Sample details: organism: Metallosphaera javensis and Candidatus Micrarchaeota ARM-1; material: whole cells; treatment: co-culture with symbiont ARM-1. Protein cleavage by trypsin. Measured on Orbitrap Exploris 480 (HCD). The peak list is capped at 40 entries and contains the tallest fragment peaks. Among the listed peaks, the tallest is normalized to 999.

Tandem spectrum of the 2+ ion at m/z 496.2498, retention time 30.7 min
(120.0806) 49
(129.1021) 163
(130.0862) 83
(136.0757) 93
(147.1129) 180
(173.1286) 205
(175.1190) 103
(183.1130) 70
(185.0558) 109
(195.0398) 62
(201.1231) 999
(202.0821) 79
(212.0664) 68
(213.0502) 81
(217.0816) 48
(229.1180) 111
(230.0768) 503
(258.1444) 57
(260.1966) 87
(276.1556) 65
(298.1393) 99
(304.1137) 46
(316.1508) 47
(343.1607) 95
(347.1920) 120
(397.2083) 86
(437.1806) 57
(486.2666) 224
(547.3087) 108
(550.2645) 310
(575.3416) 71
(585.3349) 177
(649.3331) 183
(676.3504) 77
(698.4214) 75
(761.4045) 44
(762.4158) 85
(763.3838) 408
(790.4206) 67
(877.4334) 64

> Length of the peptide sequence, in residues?
Residue count: 9.

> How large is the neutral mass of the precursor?
990.485 Da, obtained as 2 × (m/z − 1.00728).

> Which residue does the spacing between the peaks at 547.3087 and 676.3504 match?
For a gap of 129.0417, the match is glutamate (E), with residue mass 129.0426.

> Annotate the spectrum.
129.10 y1-H2O | 130.09 y1-NH3 | 147.11 y1 | 201.12 a2 | 217.08 int. SE | 229.12 b2 | 258.14 y2-H2O | 276.16 y2 | 298.14 b3-H2O | 304.11 int. SES | 316.15 b3 | 347.19 y3 | 547.31 y5 | 676.35 y6 | 763.38 y7

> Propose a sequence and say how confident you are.
DLSESIAEK
Posterior probability: 0.99

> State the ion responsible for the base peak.
m/z 201.1231 is due to a2, that is, the first 2 residues (DL), charge 1+, minus CO.

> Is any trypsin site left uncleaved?
No missed sites.

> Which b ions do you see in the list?
b2 and b3.